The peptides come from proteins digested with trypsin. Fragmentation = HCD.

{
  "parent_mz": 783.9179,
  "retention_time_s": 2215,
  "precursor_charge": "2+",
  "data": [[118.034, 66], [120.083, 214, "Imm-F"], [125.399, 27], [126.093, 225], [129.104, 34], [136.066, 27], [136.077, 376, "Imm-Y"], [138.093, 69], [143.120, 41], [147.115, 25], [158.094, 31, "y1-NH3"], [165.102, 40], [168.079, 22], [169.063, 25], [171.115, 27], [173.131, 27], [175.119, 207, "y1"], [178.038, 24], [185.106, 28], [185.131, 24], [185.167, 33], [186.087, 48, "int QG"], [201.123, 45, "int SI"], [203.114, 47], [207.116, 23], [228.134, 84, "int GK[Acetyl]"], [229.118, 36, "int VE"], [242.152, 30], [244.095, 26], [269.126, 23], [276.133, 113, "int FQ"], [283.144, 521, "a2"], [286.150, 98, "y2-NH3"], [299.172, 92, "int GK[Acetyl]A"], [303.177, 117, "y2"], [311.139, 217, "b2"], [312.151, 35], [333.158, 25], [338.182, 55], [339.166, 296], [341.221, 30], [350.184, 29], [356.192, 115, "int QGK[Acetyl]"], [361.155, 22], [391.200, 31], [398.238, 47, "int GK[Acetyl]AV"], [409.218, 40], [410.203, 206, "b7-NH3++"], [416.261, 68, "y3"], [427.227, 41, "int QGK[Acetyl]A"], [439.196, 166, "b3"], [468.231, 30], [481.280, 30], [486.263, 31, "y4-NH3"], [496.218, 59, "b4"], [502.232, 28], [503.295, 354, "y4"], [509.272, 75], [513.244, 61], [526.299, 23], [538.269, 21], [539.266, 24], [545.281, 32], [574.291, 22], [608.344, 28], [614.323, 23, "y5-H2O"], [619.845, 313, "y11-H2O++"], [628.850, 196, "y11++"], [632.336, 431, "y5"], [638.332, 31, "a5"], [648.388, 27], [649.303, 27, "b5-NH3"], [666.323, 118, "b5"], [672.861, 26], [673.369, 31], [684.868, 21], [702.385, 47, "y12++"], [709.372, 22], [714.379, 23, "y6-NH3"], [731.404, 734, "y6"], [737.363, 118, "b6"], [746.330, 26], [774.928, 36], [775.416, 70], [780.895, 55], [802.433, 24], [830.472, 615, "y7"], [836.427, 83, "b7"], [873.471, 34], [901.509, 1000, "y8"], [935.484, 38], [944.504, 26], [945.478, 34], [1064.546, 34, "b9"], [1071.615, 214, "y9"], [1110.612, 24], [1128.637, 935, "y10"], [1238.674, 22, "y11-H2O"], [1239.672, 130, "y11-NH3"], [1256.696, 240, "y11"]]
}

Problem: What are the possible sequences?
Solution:
* YFQGK[Acetyl]AVVESIQR 90%